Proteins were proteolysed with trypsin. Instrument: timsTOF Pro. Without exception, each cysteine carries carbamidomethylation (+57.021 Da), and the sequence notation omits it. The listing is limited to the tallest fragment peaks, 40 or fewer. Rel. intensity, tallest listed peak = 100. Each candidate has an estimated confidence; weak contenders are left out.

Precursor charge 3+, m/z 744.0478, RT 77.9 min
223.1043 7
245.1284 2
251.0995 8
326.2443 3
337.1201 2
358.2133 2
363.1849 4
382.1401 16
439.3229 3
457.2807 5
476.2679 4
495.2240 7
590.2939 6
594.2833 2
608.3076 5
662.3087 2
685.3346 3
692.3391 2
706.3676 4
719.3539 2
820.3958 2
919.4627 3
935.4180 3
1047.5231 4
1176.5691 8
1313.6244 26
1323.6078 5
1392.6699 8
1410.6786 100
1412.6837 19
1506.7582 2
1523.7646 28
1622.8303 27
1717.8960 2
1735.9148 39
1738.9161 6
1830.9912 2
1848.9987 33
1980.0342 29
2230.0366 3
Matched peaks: 363.1849 = y3, 476.2679 = y4, 719.3539 = y6, 919.4627 = y8, 1047.5231 = y10, 1176.5691 = y11, 1313.6244 = y12, 1410.6786 = y13, 1523.7646 = y14, 1622.8303 = y15, 1735.9148 = y16, 1848.9987 = y17, 1980.0342 = y18, 251.0995 = b2, 382.1401 = b3, 495.2240 = b4, 608.3076 = b5, 1392.6699 = y13-18, 1717.8960 = y16-18, 1830.9912 = y17-18, 590.2939 = b5-18, 223.1043 = a2, 245.1284 = ML internal, 326.2443 = LLV internal, 358.2133 = MLL internal, 439.3229 = LLVL internal, 457.2807 = MLLV internal
Shortlist: {"SYMLLVLPHEGASLQDIESK": 0.99}
Modified residues: none | Molecular formula: C99H160N24O32S | Calculated mass: 2229.1351 Da | Bonds covered: 13 of 19 | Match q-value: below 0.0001 | Stretches of unproven order: S1-Y2, G11-A12, S13-L14, Q15-D16, E18-K20